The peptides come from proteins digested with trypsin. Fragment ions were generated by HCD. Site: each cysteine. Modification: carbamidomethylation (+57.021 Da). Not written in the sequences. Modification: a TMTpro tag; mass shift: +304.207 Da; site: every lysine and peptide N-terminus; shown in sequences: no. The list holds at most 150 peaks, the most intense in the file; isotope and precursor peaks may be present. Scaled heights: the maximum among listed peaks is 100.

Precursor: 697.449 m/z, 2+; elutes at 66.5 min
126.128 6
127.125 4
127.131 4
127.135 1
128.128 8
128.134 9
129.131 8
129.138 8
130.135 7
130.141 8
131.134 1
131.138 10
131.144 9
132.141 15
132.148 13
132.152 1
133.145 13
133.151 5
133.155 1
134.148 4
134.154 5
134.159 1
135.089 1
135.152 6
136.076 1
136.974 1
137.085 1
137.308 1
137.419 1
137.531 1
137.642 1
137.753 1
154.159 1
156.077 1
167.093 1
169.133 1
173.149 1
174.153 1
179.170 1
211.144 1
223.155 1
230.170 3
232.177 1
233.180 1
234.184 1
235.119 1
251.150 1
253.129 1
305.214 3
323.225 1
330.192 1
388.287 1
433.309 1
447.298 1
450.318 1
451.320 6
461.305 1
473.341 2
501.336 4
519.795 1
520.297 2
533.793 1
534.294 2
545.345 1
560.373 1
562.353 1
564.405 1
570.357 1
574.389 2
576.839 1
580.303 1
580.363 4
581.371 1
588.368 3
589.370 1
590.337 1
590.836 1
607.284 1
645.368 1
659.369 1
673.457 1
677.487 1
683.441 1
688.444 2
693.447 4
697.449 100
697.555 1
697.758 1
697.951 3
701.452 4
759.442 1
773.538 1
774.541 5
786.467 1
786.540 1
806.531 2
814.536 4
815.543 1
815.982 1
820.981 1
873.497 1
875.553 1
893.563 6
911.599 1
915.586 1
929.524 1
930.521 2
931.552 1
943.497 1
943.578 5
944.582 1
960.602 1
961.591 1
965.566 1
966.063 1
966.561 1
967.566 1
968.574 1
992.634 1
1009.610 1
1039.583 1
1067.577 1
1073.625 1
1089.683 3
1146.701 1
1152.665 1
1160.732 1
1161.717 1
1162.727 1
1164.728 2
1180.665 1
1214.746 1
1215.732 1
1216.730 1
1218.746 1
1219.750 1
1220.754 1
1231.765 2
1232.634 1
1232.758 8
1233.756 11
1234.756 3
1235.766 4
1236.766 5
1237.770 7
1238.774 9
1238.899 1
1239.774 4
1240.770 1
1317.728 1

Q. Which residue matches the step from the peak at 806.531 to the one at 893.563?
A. The gap comes to 87.032. The residue that fits is serine (S), residue mass 87.032.

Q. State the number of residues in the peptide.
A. 7 residues.

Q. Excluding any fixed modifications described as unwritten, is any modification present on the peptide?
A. The answer is no.

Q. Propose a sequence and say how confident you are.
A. PVSLLEK
Est. probability: 99%
Close rivals: none

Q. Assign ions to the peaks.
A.
451.320,y1
580.363,y2
693.447,y3
806.531,y4
893.563,y5
992.634,y6
501.336,b2
588.368,b3
701.452,b4
814.536,b5
943.578,b6
433.309,y1-H2O
562.353,y2-H2O
875.553,y5-H2O
570.357,b3-H2O
683.441,b4-H2O
473.341,a2
560.373,a3
673.457,a4
786.540,a5
915.586,a6
688.444,precursor-H2O^2
697.449,precursor^2
305.214,cleaved tag
126.128,reporter ion
127.125,reporter ion
127.131,reporter ion
127.135,reporter ion
128.128,reporter ion
128.134,reporter ion
129.131,reporter ion
129.138,reporter ion
130.135,reporter ion
130.141,reporter ion
131.134,reporter ion
131.138,reporter ion
131.144,reporter ion
132.141,reporter ion
132.148,reporter ion
132.152,reporter ion
133.145,reporter ion
133.151,reporter ion
133.155,reporter ion
134.148,reporter ion
134.154,reporter ion
134.159,reporter ion
135.152,reporter ion
581.371,y2+i
589.370,b3+i
697.951,precursor^2+i
815.543,b5+i
944.582,b6+i

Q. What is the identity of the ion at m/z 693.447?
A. The ion observed at m/z 693.447 is y3. It represents the last 3 residues (LEK), charge 1+.

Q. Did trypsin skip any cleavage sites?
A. Zero missed sites.

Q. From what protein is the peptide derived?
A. Myc box-dependent-interacting protein 1 (Bin1, O08539), residues 174 to 180; number of other genes with the same peptide: 1.